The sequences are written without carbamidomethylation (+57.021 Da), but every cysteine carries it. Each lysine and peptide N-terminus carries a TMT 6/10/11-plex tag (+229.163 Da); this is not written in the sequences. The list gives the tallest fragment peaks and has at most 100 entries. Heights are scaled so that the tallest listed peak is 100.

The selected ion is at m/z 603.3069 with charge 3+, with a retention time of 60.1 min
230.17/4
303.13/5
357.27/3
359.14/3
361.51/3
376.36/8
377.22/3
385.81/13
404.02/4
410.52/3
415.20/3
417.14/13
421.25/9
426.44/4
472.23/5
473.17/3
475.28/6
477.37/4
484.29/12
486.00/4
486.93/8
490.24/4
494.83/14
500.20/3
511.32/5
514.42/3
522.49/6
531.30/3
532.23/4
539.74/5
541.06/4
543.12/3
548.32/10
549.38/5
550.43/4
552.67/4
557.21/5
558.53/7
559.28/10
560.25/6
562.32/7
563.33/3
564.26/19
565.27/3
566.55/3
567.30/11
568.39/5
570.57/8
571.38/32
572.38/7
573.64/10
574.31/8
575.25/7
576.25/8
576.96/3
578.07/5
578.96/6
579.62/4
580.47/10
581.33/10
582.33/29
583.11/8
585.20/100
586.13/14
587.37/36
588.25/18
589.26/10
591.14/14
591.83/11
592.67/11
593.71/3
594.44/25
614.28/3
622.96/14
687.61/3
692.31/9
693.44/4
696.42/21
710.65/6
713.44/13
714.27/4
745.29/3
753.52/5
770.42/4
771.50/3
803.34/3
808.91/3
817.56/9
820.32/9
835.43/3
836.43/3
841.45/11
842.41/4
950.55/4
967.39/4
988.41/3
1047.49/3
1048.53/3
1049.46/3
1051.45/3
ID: NQLQGAM(+15.99)QQFNQR, probability 99%
Calculated mass: 1806.8998 Da | Precursor mass error: -0.5 ppm | Intensity explained: 42% | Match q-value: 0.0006 | From protein: NEDD4-like E3 ubiquitin-protein ligase WWP1 (Wwp1, Q8BZZ3) | Protein's organism: Mus musculus | Residues whose order the peaks leave open: N1-Q2
Peak assignments: 303.13 y2 | 417.14 y3 | 564.26 y4 | 692.31 y5 | 820.32 y6 | 967.39 y7 | 484.29 y7^2 | 548.32 y9^2 | 472.23 b2 | 585.20 b3 | 713.44 b4 | 770.42 b5 | 385.81 b5^2 | 841.45 b6 | 421.25 b6^2 | 988.41 b7 | 494.83 b7^2 | 559.28 b8^2 | 622.96 b9^2 | 817.56 b12^2 | 567.30 b3-H2O | 696.42 b10^2 or b4-NH3 | 565.27 y4 13C | 586.13 b3 13C | 693.44 y5 13C | 714.27 b4 13C | 842.41 b6 13C

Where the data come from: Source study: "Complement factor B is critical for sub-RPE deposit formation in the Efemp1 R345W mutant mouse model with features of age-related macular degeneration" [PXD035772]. The biological material was derived from Mus musculus. Enzymatic digestion was performed using trypsin. Fragmentation was carried out by CID, with Orbitrap Fusion Lumos as the instrument. Fragment tolerance: 0.5 m/z.